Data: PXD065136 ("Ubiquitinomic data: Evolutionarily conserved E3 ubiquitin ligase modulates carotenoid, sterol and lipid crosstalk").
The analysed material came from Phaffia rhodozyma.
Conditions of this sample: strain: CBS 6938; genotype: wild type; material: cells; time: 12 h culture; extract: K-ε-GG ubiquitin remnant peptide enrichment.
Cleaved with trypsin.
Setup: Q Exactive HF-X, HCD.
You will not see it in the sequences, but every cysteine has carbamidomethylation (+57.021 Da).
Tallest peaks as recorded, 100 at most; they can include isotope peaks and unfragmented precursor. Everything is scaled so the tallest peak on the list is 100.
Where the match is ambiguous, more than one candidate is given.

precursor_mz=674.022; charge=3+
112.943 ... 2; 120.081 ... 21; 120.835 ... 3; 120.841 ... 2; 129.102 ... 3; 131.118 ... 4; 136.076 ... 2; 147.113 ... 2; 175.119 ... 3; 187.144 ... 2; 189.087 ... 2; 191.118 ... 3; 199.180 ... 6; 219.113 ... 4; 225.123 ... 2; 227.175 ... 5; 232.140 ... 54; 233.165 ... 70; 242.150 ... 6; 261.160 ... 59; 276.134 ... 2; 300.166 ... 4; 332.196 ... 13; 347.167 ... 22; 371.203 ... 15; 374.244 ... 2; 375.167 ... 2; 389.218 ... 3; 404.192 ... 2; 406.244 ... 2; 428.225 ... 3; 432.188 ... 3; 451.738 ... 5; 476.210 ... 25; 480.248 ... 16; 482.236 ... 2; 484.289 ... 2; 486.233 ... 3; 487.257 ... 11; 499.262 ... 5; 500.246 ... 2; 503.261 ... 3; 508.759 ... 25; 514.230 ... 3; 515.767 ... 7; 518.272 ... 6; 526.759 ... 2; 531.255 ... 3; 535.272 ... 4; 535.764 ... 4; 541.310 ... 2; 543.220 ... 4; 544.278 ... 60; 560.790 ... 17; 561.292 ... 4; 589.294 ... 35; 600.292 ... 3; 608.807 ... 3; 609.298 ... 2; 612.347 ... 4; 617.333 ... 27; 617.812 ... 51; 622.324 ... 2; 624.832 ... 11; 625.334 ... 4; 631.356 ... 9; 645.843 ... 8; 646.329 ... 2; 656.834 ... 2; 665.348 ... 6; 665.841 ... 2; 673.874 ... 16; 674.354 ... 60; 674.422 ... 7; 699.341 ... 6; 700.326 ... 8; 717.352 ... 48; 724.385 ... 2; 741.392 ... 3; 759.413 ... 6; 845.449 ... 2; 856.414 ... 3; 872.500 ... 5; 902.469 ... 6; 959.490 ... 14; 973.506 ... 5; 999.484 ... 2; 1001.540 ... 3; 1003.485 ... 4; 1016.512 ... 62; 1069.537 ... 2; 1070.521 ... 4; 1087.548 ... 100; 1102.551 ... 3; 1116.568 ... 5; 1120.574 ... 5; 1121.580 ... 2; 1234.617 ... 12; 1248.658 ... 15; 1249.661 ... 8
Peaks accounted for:
136.076 → imm Y
225.123 → b2-17
242.150 → b2
261.160 → y1
624.832 → y10^2+
625.334 → y10^2+ isotope
665.841 → y11-17^2+
1248.658 → y10
1249.661 → y10 isotope
Hits:
- IQGPNYVPGQKSDLYVK(gg)	0.60
Neutral mass: 2019.044 Da
Looks chimeric with: LIFAGKQLEDGR (2+), giving y1 175.119, b2 227.175, y2 232.140, y3 347.167, b3 374.244, y4 476.210, y5 589.294, y6 717.352, y7 845.449, y8 902.469, y9 973.506, y10 1120.574